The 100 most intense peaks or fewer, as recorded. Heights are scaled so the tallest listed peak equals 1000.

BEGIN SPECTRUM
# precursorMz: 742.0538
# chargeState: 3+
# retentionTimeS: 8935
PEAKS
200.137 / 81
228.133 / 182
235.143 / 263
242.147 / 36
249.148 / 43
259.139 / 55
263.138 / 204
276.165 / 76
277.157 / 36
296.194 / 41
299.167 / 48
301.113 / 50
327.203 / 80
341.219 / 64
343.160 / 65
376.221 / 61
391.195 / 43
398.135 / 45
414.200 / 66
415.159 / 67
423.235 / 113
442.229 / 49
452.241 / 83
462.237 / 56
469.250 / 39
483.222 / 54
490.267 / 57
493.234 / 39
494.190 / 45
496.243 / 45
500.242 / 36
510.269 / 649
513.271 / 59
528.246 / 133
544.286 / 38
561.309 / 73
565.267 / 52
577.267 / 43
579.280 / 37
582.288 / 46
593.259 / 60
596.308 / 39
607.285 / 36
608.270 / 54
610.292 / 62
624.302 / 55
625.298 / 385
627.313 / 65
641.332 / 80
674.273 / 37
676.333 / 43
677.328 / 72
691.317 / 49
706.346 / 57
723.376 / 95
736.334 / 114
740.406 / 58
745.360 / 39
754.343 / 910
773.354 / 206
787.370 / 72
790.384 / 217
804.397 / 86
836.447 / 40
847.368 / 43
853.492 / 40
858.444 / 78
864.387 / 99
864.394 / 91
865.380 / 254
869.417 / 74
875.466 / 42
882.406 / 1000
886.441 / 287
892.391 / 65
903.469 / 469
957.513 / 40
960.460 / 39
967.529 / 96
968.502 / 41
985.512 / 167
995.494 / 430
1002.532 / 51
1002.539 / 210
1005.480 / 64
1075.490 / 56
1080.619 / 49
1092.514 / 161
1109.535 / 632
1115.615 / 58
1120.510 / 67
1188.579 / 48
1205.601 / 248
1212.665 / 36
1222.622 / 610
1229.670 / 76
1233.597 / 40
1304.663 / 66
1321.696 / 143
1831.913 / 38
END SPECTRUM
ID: VYLNADNLVLNLQEDSFTR - 0.99
Modifications: none; Calculated mass: 2223.1172 Da; Mass error: +10.1 ppm; Intensity explained: 72%; Bonds covered: 16 of 18; From protein: Prohibitin (phb2.S, Q6DEB3); Organism: Xenopus laevis; Stretches of unproven order: V1-Y2, T18-R19
Assignments: 235.143 -> a(2), 259.139 -> y(2)-NH3, 263.138 -> b(2), 276.165 -> y(2), 277.157 -> int. YL, 327.203 -> int. NLV, 341.219 -> int. LNL, 376.221 -> b(3), 414.200 -> int. LNAD, 415.159 -> int. NADN, 423.235 -> y(3), 442.229 -> int. DNLV, 462.237 -> int. YLNA, 490.267 -> b(4), 493.234 -> y(4)-NH3, 510.269 -> y(4), 544.286 -> b(5)-NH3, 561.309 -> b(5), 607.285 -> y(5)-H2O, 608.270 -> y(5)-NH3, 625.298 -> y(5), 676.333 -> b(6), 736.334 -> y(6)-H2O, 754.343 -> y(6), 773.354 -> b(7)-NH3, 790.384 -> b(7), 864.387 -> y(7)-H2O, 865.380 -> y(7)-NH3, 875.466 -> a(8), 882.406 -> y(7), 886.441 -> b(8)-NH3, 903.469 -> b(8), 985.512 -> b(9)-NH3, 995.494 -> y(8), 1002.532 -> b(9), 1092.514 -> y(9)-NH3, 1109.535 -> y(9), 1115.615 -> b(10), 1205.601 -> y(10)-NH3, 1222.622 -> y(10), 1229.670 -> b(11), 1304.663 -> y(11)-NH3, 1321.696 -> y(11), 1831.913 -> y(16)-NH3

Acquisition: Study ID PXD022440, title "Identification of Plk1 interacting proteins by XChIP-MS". Sample origin: Xenopus laevis. Sample conditions: material: chromatin immunoprecipitate from sperm nuclei replicated in egg extract; extract: formaldehyde cross-linked chromatin immunoprecipitation, in-gel tryptic digest. The proteins had been digested by trypsin. MS used: TripleTOF 4600.